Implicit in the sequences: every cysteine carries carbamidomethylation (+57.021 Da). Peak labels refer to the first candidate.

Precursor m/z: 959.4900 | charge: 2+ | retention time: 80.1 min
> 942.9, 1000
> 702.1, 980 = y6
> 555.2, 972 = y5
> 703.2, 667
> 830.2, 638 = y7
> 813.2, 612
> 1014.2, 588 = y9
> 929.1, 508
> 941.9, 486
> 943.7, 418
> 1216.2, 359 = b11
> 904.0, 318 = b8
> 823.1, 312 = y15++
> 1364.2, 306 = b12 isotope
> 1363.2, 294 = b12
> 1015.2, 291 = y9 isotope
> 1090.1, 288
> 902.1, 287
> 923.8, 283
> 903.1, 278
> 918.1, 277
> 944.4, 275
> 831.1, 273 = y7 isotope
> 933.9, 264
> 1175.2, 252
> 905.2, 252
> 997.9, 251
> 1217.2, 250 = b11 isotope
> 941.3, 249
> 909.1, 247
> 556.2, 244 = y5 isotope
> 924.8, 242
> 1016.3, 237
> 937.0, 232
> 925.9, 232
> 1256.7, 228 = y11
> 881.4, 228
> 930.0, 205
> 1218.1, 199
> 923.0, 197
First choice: SWSEGDEIALQFPLGIR
Match confidence: 0.90
Alternative assignments: none
Modified residues: none; Molecular formula: C87H132N22O27; Matched intensity: 41%; Cleavages seen: 6 of 16; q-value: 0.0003; Order taken from the database: S1-W2, S3-D6, E7-I8, A9-L10, P13-R17

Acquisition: Protein digestion was performed with trypsin. MS2 fragmentation method: CID. Fragments were measured at unit resolution, so match them within 0.5 m/z.